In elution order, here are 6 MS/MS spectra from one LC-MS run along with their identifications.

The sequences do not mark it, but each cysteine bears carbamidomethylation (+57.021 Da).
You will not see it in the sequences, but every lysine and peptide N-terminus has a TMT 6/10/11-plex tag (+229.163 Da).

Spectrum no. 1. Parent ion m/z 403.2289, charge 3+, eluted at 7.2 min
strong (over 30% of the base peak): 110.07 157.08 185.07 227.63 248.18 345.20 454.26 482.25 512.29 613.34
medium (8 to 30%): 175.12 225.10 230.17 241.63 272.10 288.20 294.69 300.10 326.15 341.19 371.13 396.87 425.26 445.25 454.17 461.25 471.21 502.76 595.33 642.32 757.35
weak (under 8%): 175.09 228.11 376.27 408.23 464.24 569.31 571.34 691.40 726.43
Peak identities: y1 +R 175.12, y2 +I 288.20, y3 +H 425.26, y4 +S 512.29, y5 +T 613.34, y6 +I 726.43, b1 +D 345.20, b2 +H 482.25, b2++ 241.63, b3 +I 595.33, y3-NH3 408.23, b2-H2O 464.24, a2 454.26, int SH 225.10, int TSH 326.15, imm H 110.07, whole tag 230.17
Top hit: DHITSHIR
Certainty: confident
Lower-ranked matches: none close
Modifications: only the fixed ones

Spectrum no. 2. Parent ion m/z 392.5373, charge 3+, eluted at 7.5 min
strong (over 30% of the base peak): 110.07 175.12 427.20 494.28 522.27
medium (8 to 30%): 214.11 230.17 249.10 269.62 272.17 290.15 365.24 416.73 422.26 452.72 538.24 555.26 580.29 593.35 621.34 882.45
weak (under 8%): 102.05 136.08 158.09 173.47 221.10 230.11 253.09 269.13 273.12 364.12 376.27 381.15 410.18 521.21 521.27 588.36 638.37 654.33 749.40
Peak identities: y1 +R 175.12, y2 +D 290.15, y3 +H 427.20, y3++ 214.11, y4 +Q 555.26, y5 +V 654.33, b2 +YE 522.27, b3 +V 621.34, b4 +Q 749.40, y1-NH3 158.09, y2-NH3 273.12, y3-NH3 410.18, y4-NH3 538.24, y4-H2O++ 269.13, y4-NH3++ 269.62, a1 365.24, a2 494.28, a3 593.35, int HD 253.09, int QHD 381.15, imm E 102.05, imm H 110.07, imm Y 136.08, whole tag 230.17
Top hit: YEVQHDR
Certainty: confident
Lower-ranked matches: none close
Modifications: only the fixed ones

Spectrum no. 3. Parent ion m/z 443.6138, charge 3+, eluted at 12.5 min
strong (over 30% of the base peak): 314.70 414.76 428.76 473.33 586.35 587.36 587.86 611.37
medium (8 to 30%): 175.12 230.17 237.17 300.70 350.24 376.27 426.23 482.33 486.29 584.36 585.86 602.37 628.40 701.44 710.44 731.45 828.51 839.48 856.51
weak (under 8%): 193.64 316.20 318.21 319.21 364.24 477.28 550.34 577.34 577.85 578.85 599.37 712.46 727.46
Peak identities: y1 +K 376.27, y2 +P 473.33, y2++ 237.17, y3 +E 602.37, y4 +V 701.44, b1++ +R 193.64, b3 +IE 628.40, b3++ 314.70, b4 +V 727.46, b4++ 364.24, b5 +E 856.51, b5++ 428.76, b6++ +P 477.28, y3-H2O 584.36, b2-NH3 482.33, b3-NH3 611.37, b4-NH3 710.44, b5-NH3 839.48, a5 828.51, whole tag 230.17
Top hit: RIEVEPK
Certainty: confident
Lower-ranked matches: none close
Modifications: only the fixed ones

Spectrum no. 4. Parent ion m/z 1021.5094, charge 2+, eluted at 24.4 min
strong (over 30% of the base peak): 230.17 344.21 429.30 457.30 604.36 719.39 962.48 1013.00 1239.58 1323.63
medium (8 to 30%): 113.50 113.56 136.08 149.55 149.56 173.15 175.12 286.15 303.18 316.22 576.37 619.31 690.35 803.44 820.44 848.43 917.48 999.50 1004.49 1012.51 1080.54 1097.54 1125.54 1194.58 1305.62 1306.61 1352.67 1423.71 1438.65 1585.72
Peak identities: y1 +R 175.12, y2 +Q 303.18, y5 +STQ 619.31, y6 +A 690.35, y7 +L 803.44, y8 +N 917.48, y9 +Y 1080.54, y10 +N 1194.58, y11 +E 1323.63, y12 +D 1438.65, y13 +F 1585.72, b1 +N 344.21, b2 +L 457.30, b3 +F 604.36, b4 +D 719.39, b5 +E 848.43, b6 +N 962.48, b7 +Y 1125.54, b8 +N 1239.58, b9 +L 1352.67, b10 +A 1423.71, y2-NH3 286.15, y11-H2O 1305.62, y11-NH3 1306.61, a1 316.22, a2 429.30, a3 576.37, a5 820.44, a7 1097.54, precursor-H2O++ 1012.51, precursor-NH3++ 1013.00, imm Y 136.08, whole tag 230.17
Top hit: NLFDENYNLASTQQR
Certainty: confident
Lower-ranked matches: none close
Modifications: only the fixed ones

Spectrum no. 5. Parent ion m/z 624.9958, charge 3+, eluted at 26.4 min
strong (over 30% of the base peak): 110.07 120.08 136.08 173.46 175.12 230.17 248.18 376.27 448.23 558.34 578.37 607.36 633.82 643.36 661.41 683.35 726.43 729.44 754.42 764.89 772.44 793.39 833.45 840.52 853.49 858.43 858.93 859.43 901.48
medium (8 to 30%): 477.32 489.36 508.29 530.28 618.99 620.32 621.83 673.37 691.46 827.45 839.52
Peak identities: y1 +R 175.12, y4 +YGL 508.29, y5 +V 607.36, y6 +F 754.42, y7 +V 853.49, b4 620.32, b9++ 633.82, b10++ +V 683.35, b11++ +Y 764.89, b12++ +G 793.39, precursor-H2O+++ 618.99, imm F 120.08, imm Y 136.08, whole tag 230.17
Top hit: DAFGRDEVFVYGLR
Certainty: confident
Lower-ranked matches: none close
Modifications: only the fixed ones
Probably co-isolated: IGSEGVEPLALTTK/3 at m/z 625.04, with y1 376.27, y2 477.32, y3 578.37, b5 673.37, y4 691.46, b6 772.44, b7 901.48

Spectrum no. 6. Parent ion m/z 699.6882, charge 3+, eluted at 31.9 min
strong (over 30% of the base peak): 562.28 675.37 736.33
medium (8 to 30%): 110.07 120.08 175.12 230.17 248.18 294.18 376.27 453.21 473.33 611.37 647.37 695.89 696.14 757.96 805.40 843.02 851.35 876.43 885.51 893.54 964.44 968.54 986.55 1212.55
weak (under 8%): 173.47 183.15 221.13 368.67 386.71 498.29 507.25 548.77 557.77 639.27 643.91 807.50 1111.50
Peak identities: y1 +R 175.12, y3 +YD 453.21, y5 +AD 639.27, y6 +P 736.33, y6++ 368.67, y7 +D 851.35, y8 +I 964.44, y9 +F 1111.50, y10 +T 1212.55, b3 +QGM[+15.9949] 562.28, b4 +L 675.37, b6 +PL 885.51, b7 +T 986.55, b3-CH4SO 498.29, b4-CH4SO 611.37, b7-H2O 968.54, a4 647.37, imm F 120.08, whole tag 230.17
Top hit: QGM[+15.9949]LPLTFIDPADYDR
Certainty: confident
Lower-ranked matches: none close
Modifications: oxidation on M3

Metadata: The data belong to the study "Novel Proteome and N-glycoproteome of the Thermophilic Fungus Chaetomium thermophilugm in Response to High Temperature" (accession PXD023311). Sample species: Thermochaetoides thermophila. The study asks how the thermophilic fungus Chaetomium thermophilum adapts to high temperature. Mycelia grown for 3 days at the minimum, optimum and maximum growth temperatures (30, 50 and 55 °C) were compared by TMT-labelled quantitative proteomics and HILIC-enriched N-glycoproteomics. Experimental condition: strain: CGMCC 3.17990; material: mycelium; medium: CCM medium; time: 3 days growth; temperature: 30, 50 and 55 °C mixed in one TMT set; fraction: 3. Protein digestion was performed with trypsin. Measured on Q Exactive Plus (HCD).